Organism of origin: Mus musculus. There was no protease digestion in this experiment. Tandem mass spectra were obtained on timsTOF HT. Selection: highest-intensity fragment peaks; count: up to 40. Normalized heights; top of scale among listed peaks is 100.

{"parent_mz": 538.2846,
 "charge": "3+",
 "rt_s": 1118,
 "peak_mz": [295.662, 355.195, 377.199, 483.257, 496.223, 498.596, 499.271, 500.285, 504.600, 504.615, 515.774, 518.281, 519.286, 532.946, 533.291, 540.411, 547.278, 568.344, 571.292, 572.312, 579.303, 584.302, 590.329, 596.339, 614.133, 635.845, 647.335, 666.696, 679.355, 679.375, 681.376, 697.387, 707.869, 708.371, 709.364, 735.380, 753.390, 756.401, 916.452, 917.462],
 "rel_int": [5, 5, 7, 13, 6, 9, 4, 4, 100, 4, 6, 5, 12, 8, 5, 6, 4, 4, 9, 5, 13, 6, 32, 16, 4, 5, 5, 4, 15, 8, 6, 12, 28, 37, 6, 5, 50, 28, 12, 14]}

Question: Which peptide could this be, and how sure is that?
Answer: TPGSIQLYYAKRES
Certainty: 0.99

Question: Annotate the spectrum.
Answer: 519.286 y4 | 590.329 y5 | 295.662 y5++ | 753.390 y6 | 377.199 y6++ | 916.452 y7 | 579.303 y9++ | 635.845 y10++ | 679.355 y11++ | 707.869 y12++ | 756.401 y13++ | 504.600 y13+++ | 584.302 b6 | 697.387 b7 | 572.312 y5-H2O | 735.380 y6-H2O | 679.375 b7-H2O | 681.376 b12-NH3++ | 355.195 internal PGSI | 483.257 internal PGSIQ | 596.339 internal PGSIQL | 708.371 y12++ isotope | 917.462 y7 isotope